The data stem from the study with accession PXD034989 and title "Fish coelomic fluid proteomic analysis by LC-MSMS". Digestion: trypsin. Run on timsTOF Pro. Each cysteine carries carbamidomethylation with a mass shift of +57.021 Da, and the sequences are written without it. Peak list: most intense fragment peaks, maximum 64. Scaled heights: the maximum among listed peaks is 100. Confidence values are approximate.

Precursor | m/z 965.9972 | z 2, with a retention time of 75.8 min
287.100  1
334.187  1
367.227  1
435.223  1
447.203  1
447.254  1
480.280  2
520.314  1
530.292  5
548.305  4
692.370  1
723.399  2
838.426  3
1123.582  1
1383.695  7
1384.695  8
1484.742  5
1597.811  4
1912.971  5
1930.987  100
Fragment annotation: 480.280 y4+, 723.399 y6+ +KD, 838.426 y7+ +D, 1123.582 y9+ +WV, 1383.695 y11+ +PY, 1484.742 y12+ +T, 1597.811 y13+ +L, 447.254 b4+, 548.305 b5+ +T, 530.292 b5-H2O+, 520.314 a5+, 1930.987 precursor+, 447.203 internal PYW, 1384.695 y11+ 13C
Rank 1: YGILTPYWVDKDYIGK (90%)
Monoisotopic mass: 1929.9877 Da; Mass error: -4.0 ppm; Share of listed intensity explained: 93%; Backbone bonds with an ion: 7 of 15; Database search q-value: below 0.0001; Order taken from the database: Y1-I3, P6-Y7, W8-V9, K11-D12, Y13-K16